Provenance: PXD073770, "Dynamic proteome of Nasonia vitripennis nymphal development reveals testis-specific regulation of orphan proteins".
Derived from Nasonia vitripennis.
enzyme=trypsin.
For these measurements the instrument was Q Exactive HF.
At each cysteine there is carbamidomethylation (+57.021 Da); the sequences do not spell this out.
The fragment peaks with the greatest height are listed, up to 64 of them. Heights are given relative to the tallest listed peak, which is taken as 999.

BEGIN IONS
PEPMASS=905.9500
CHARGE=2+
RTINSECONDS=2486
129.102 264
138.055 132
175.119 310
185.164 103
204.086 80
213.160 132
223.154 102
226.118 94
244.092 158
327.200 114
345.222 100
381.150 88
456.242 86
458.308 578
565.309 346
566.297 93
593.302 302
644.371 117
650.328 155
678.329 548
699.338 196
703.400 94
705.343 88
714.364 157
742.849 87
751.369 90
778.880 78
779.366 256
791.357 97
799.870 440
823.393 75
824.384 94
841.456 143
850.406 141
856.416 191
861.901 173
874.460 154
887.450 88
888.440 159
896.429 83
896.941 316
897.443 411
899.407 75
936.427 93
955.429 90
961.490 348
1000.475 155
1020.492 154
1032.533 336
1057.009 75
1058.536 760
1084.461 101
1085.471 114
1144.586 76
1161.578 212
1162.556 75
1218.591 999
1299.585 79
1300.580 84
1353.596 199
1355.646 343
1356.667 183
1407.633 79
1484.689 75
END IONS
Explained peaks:
- 175.12: y(1)
- 345.22: y(3)
- 458.31: y(4)
- 644.37: y(6)
- 874.46: y(8)
- 961.49: y(9)
- 1032.53: y(10)
- 1161.58: y(11)
- 1218.59: y(12)
- 1355.65: y(13)
- 678.33: y(13)++
- 1484.69: y(14)
- 742.85: y(14)++
- 799.87: y(15)++
- 856.42: y(16)++
- 213.16: b(2)
- 327.20: b(3)
- 456.24: b(4)
- 593.30: b(5)
- 650.33: b(6)
- 779.37: b(7)
- 850.41: b(8)
- 1353.60: b(13)
- 791.36: y(15)-NH3++
- 185.16: a(2)
- 565.31: a(5)
- 751.37: a(7)
- 896.94: parent-H2O++
- 897.44: parent-NH3++
- 244.09: NE internal
- 381.15: NEH internal
Match: VLNEHGEASTEADLGLR
Posterior probability: 0.99
Formula: C75H123N23O29
Monoisotopic mass: 1809.8857 Da
Mass error: -0.1 ppm
Bond coverage: 13 of 16
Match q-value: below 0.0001
Precursor neutral mass: 1809.885 Da
Order not fixed by the main ion series: T10-E11, A12-D13, G15-L16